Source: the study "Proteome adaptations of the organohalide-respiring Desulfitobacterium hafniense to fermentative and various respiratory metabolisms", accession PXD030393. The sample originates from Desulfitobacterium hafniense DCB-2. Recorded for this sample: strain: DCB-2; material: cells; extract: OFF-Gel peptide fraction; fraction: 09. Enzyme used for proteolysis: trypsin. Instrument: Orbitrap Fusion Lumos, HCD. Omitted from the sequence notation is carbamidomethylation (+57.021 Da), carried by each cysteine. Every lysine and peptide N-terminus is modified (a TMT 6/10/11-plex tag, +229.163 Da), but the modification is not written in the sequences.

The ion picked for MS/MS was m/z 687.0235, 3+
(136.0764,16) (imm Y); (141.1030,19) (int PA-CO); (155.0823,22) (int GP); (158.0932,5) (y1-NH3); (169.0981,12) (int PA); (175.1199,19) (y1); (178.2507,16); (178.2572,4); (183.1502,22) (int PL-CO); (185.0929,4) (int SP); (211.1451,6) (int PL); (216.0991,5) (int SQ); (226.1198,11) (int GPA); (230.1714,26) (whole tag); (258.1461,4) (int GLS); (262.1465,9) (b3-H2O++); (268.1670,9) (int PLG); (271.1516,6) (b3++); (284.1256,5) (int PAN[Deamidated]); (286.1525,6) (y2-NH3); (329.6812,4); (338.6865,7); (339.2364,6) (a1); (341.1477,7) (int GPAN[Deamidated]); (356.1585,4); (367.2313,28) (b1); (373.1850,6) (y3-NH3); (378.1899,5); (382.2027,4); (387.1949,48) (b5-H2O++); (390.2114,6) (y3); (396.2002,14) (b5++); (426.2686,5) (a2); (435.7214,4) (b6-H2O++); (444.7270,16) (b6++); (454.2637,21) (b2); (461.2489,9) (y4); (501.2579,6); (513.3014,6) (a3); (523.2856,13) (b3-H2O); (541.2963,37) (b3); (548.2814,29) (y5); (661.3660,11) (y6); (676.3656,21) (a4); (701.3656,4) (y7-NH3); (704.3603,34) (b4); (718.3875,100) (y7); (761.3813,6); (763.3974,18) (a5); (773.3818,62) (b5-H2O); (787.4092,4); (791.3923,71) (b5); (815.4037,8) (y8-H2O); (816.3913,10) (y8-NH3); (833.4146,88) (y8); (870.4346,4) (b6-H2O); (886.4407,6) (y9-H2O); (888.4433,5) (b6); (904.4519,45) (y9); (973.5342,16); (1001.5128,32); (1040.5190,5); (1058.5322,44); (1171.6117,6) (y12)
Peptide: HSSYSPLGPAN[Deamidated]GLSASQR, 99%
PTMs: deamidation on N11
Elemental formula: C85[13C]4H140N25[15N]O30
Calculated mass: 2058.0333 Da
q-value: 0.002
Measured neutral mass: 2058.049 Da
Order not shown by the fragments: L7-P9, S16-Q17